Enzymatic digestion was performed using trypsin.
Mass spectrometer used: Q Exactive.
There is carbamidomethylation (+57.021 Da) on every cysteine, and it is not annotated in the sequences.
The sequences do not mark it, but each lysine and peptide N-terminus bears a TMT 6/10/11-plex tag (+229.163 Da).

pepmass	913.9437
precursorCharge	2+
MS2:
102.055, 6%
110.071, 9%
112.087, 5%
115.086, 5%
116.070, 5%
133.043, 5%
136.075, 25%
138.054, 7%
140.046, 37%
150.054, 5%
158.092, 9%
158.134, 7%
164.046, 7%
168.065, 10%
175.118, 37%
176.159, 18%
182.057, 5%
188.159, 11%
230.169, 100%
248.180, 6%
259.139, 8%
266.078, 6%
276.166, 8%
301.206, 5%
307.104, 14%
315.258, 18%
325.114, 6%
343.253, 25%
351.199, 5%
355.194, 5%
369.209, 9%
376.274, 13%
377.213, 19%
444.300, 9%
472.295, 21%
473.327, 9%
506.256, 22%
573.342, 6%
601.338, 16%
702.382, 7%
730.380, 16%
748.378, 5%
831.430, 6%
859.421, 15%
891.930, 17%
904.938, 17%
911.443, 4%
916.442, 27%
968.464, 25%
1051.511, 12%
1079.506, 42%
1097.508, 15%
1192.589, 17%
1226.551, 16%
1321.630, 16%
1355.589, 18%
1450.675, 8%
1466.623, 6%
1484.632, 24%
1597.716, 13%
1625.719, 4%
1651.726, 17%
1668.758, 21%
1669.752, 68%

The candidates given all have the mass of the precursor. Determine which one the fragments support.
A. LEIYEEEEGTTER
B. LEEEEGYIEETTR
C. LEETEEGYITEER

B, LEEEEGYIEETTR. Counting the matched b and y ions gives 7 for A, 21 for B and 9 for C.

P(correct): 99%
Fragment ions:
  175.118 y1
  276.166 y2
  377.213 y3
  506.256 y4
  748.378 y6
  911.443 y7
  968.464 y8
  1097.508 y9
  1226.551 y10
  1355.589 y11
  1484.632 y12
  343.253 b1
  472.295 b2
  601.338 b3
  730.380 b4
  859.421 b5
  916.442 b6
  1079.506 b7
  1192.589 b8
  1321.630 b9
  1450.675 b10
  158.092 y1-NH3
  259.139 y2-NH3
  1466.623 y12-H2O
  315.258 a1
  444.300 a2
  573.342 a3
  702.382 a4
  831.430 a5
  1051.511 a7
  904.938 precursor-H2O++
  102.055 imm(E)
  112.087 imm(R-NH3)
  136.075 imm(Y)
  230.169 whole tag